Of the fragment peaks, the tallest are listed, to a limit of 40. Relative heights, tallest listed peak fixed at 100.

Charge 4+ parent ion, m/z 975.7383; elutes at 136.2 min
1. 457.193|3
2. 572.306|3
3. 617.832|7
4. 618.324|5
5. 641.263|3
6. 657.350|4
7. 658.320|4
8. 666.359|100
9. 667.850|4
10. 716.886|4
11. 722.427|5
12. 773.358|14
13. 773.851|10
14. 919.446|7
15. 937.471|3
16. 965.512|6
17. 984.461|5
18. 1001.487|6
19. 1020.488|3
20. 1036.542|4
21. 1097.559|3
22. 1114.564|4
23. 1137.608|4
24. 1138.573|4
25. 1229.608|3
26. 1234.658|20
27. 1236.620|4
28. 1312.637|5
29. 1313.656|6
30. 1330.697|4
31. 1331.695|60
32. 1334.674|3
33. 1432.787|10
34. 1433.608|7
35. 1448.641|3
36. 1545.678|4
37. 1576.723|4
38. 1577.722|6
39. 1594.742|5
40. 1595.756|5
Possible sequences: unknown
Measured neutral mass: 3898.924 Da

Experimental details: The origin of the sample is Homo sapiens. Experimental condition: strain: HK-2; material: cells. The digesting enzyme was trypsin. Fragmentation was carried out by HCD, with Q Exactive as the instrument.